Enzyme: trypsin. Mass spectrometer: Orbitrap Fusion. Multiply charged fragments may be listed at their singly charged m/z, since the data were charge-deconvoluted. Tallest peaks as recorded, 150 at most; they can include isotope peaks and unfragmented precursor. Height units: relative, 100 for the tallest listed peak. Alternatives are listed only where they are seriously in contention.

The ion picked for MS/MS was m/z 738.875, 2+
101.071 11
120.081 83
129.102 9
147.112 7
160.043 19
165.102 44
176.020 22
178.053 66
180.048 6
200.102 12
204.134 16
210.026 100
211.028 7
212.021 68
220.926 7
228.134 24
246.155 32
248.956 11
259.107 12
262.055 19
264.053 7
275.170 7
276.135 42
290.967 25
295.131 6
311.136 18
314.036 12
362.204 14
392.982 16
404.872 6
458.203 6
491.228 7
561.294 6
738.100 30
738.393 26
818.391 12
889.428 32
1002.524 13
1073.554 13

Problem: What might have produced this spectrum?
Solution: FQQALAEQAQSAGK (secure, 99%)

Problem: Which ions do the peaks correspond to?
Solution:
- 147.112: y1
- 204.134: y2
- 275.170: y3
- 362.204: y4
- 561.294: y6
- 818.391: y8
- 889.428: y9
- 1002.524: y10
- 1073.554: y11
- 276.135: b2
- 129.102: y1-H2O
- 259.107: b2-NH3
- 458.203: b4-NH3
- 101.071: Q immonium
- 120.081: F immonium

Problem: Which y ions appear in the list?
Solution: y1, y2, y3, y4, y6, y8, y9, y10 and y11.

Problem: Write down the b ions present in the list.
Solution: b2.

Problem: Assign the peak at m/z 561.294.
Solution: The peak at m/z 561.294 belongs to y6, i.e. the last 6 residues (AQSAGK), charge 1+.

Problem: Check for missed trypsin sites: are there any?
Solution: No.